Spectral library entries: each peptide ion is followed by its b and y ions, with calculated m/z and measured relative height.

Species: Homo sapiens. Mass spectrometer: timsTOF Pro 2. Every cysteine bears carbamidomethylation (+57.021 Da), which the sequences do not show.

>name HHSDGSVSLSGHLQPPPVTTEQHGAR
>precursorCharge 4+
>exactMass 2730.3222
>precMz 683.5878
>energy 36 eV
mz,rel. int.,assignment
360.657,71,b(7)++
404.173,53,b(8)++
440.236,30,y(4)
450.220,65,y(8)++
534.206,37,b(5)
548.281,28,y(10)++
568.295,74,y(5)
596.807,86,y(11)++
601.271,47,b(12)++
621.238,30,b(6)
645.333,25,y(12)++
657.813,23,b(13)++
697.338,42,y(6)
720.306,59,b(7)
721.842,100,b(14)++
798.385,13,y(7)
807.338,31,b(8)
899.433,92,y(8)
916.956,32,b(18)++
920.422,31,b(9)
998.501,27,y(9)
1007.454,10,b(10)
1056.053,17,y(20)++
1064.476,24,b(11)
1095.554,43,y(10)
1128.080,22,y(22)++
1192.607,19,y(11)
1289.660,47,y(12)
$$$$

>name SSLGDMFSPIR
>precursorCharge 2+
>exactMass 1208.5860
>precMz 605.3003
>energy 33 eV
mz,rel. int.,assignment
460.204,56,b(5)
472.288,56,y(4)
619.356,100,y(5)
750.397,28,y(6)
865.424,47,y(7)
922.398,44,b(9)
922.445,99,y(8)
1035.529,32,y(9)
$$$$

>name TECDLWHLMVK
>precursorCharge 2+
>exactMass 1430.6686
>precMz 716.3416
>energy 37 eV
mz,rel. int.,assignment
490.306,51,y(4)
506.155,51,b(4)
619.239,100,b(5)
627.365,87,y(5)
926.528,39,y(7)
942.377,45,b(7)
1041.555,38,y(8)
1055.462,57,b(8)
1186.502,5,b(9)
1201.586,32,y(9)
1285.570,24,b(10)
1330.628,40,y(10)
$$$$

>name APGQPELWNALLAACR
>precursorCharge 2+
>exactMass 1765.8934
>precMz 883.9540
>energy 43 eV
mz,rel. int.,assignment
335.150,49,y(2)
354.177,58,b(4)
406.187,41,y(3)
451.230,54,b(5)
477.224,94,y(4)
580.273,36,b(6)
590.308,51,y(5)
693.357,23,b(7)
703.392,49,y(6)
774.429,29,y(7)
879.436,47,b(8)
888.472,22,y(8)
1074.551,45,y(9)
1187.635,30,y(10)
1413.731,100,y(12)
1598.811,33,y(14)
$$$$

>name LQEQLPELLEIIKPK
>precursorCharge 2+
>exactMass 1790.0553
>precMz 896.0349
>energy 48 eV
mz,rel. int.,assignment
371.193,58,b(3)
499.251,54,b(4)
598.429,100,y(5)
612.335,75,b(5)
840.555,43,y(7)
1179.735,24,y(10)
1292.819,75,y(11)
$$$$

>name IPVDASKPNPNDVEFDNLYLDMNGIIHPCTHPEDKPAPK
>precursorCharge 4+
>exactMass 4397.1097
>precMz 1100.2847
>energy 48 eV
mz,rel. int.,assignment
412.255,11,y(4)
540.350,51,y(5)
624.815,39,b(12)++
640.309,10,y(11)++
655.377,26,y(6)
674.349,37,b(13)++
711.404,13,b(7)
738.870,49,b(14)++
813.906,25,y(14)++
869.918,33,b(16)++
870.448,11,y(15)++
881.473,30,y(8)
898.959,40,y(16)++
922.499,21,b(9)
926.939,39,b(17)++
983.481,100,b(18)++
1018.532,18,y(9)
1021.501,44,y(18)++
1065.013,44,b(19)++
1079.014,33,y(19)++
1135.556,24,y(20)++
1179.068,27,b(21)++
1217.088,30,y(21)++
1330.652,30,y(23)++
1376.663,20,y(12)
1476.733,19,b(14)
1526.221,36,y(26)++
$$$$

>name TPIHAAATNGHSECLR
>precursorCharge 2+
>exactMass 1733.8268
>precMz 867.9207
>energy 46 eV
mz,rel. int.,assignment
449.251,100,b(4)
520.288,93,b(5)
591.325,56,b(6)
662.362,32,b(7)
801.367,43,y(6)
858.389,45,y(7)
1071.533,26,b(11)
1073.479,32,y(9)
1144.516,36,y(10)
1215.553,43,y(11)
1286.591,35,y(12)
$$$$